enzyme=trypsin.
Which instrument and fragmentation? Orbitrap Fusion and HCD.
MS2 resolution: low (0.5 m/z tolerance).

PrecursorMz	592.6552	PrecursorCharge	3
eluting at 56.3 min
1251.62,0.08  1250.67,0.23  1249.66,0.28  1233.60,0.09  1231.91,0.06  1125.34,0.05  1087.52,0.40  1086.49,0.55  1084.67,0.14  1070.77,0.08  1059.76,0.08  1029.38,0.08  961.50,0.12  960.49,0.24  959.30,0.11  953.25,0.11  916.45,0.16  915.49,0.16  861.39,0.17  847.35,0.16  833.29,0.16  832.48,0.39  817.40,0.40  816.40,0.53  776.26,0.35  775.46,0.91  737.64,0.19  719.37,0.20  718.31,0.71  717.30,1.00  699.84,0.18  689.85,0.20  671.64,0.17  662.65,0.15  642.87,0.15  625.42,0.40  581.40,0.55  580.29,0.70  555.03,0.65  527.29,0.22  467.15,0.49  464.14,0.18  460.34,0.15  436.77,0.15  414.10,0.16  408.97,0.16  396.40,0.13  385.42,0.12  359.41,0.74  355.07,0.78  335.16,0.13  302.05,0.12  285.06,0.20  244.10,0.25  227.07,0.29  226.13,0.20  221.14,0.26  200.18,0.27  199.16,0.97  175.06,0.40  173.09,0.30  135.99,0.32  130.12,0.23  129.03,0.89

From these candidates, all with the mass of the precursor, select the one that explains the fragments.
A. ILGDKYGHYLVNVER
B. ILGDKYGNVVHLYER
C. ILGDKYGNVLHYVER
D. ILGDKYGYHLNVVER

The answer is B.

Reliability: almost certain, 99%
Peak labels:
ion	m/z
y5	717.30
a2	199.16
y13 2+	775.46
y5 2+	359.41
y4	580.29
y14 3+	555.03
y9	1086.49
y6	816.40
y3	467.15
y1	175.06
y10 2+	625.42
y9 isotope	1087.52
Y immonium	135.99
b2	227.07
y10	1249.66
b9	960.49
y10 isotope	1250.67
b5	527.29
y11 2+	689.85
b8	861.39
y7	915.49
b9 isotope	961.50
y8	1029.38